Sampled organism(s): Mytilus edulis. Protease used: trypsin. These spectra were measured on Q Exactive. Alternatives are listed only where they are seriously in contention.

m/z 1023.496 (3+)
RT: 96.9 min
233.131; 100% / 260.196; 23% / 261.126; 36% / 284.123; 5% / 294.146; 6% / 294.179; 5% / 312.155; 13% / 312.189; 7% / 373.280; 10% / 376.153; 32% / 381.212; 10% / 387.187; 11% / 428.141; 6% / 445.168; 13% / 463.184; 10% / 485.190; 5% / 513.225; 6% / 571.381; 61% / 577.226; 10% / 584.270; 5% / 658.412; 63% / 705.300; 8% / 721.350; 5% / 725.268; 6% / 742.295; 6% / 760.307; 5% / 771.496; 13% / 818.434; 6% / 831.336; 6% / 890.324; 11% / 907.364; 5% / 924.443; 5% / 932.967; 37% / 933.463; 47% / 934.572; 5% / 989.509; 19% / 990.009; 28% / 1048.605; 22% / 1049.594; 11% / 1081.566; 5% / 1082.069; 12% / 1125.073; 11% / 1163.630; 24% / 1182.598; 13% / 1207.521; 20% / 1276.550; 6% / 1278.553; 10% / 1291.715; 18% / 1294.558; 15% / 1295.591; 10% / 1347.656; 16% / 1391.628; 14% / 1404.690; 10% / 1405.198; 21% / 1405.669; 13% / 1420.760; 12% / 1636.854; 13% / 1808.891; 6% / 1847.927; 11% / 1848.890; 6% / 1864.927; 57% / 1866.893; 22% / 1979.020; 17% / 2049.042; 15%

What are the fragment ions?
233.131 a2 | 658.412 y6 | 571.381 y5 | 1864.927 y17 | 933.463 y17^2+ isotope | 932.967 y17^2+ | 261.126 b2 | 376.153 b3 | 990.009 y18^2+ isotope | 1163.630 y10 | 260.196 y2 | 1048.605 y9 | 1405.198 y26^2+ isotope | 989.509 y18^2+ | 1291.715 y11 | 2049.042 y19 | 771.496 y7 | 1182.598 y22^2+ | 445.168 b4-H2O | 312.155 b3-CH4SO | 1082.069 y20^2+ isotope | 1420.760 y12 | 890.324 b8-NH3 | 1125.073 y21^2+ | 387.187 internal-DSIA | 463.184 b4 | 1404.690 y26^2+ | 373.280 y3 | 577.226 b5 | 312.189 internal-PTI | 513.225 b5-CH4SO | 818.434 y14^2+ | 924.443 y17-NH3^2+ | 1081.566 y20^2+ | 294.179 internal-PTI-H2O

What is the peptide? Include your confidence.
1. M[+15.9949]IDSNQDSIAIGGDTNEKDNYISPTILK: high, 99%

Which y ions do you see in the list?
y2, y3, y5, y6, y7, y9, y10, y11, y12, y14, y17, y18, y19, y20, y21, y22 and y26.